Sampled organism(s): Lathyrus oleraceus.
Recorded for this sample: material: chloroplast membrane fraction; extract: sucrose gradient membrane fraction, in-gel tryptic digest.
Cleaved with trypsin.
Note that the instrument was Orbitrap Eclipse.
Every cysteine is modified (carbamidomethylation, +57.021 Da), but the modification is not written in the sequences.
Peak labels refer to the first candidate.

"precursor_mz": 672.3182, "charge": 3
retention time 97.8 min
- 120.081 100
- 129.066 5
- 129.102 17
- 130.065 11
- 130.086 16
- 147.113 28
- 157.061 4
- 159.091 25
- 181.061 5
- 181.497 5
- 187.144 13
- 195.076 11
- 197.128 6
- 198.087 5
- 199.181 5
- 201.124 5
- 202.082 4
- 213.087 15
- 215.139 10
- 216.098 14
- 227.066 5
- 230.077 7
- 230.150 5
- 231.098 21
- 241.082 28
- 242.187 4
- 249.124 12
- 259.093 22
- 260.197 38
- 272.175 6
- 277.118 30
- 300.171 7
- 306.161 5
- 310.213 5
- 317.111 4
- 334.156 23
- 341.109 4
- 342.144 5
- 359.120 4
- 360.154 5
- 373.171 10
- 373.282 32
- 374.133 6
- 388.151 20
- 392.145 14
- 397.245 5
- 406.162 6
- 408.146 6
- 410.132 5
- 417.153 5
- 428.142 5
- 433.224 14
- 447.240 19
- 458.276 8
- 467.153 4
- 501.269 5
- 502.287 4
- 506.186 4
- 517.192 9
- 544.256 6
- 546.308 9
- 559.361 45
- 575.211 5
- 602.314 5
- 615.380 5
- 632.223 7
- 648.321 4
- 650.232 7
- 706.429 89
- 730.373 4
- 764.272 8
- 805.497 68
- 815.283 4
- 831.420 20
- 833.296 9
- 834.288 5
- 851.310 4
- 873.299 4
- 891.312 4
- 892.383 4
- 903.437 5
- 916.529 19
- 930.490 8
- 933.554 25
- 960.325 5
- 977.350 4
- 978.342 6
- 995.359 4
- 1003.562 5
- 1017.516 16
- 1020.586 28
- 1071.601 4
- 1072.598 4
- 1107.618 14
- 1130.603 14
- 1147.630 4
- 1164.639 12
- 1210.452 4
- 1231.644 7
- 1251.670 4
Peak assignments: 147.113 [y1+] | 260.197 [y2+] | 373.282 [y3+] | 187.144 [y3++] | 559.361 [y4+] | 706.429 [y5+] | 805.497 [y6+] | 933.554 [y7+] | 1020.586 [y8+] | 1107.618 [y9+] | 1164.639 [y10+] | 1251.670 [y11+] | 259.093 [b2+] | 406.162 [b3+] | 650.232 [b5+] | 764.272 [b6+] | 851.310 [b7+] | 995.359 [b9+] | 1210.452 [b11+] | 129.102 [y1-H2O+] | 130.086 [y1-NH3+] | 242.187 [y2-H2O+] | 916.529 [y7-NH3+] | 1003.562 [y8-NH3+] | 502.287 [y8-NH3++] | 241.082 [b2-H2O+] | 388.151 [b3-H2O+] | 517.192 [b4-H2O+] | 632.223 [b5-H2O+] | 833.296 [b7-H2O+] | 834.288 [b7-NH3+] | 977.350 [b9-H2O+] | 978.342 [b9-NH3+] | 231.098 [a2+] | 198.087 [int. SQ-H2O] | 202.082 [int. NS] | 216.098 [int. SQ] | 230.077 [int. DN] | 249.124 [int. EF-CO] | 272.175 [int. WL-CO] | 277.118 [int. EF] | 300.171 [int. WL] | 306.161 [int. FW-CO] | 317.111 [int. DNS] | 334.156 [int. FW] | 341.109 [int. EDN-H2O] | 359.120 [int. EDN] | 360.154 [int. GSSQ] | 374.133 [int. DNSG] | 392.145 [int. FED] | 433.224 [int. VFW] | 447.240 [int. FWL] | 506.186 [int. FEDN] | 546.308 [int. VFWL] | 120.081 [immonium F] | 159.091 [immonium W]
Putative peptide: EEFEDNSGSSQVFWLLK
Assignment confidence: very high
Modifications: none
Formula: C91H131N21O31
Theoretical neutral mass: 2013.9320 Da
Error: +0.4 ppm
Share of listed intensity explained: 77%
Backbone bonds with an ion: 14 of 16
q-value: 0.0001
Measured neutral mass: 2013.933 Da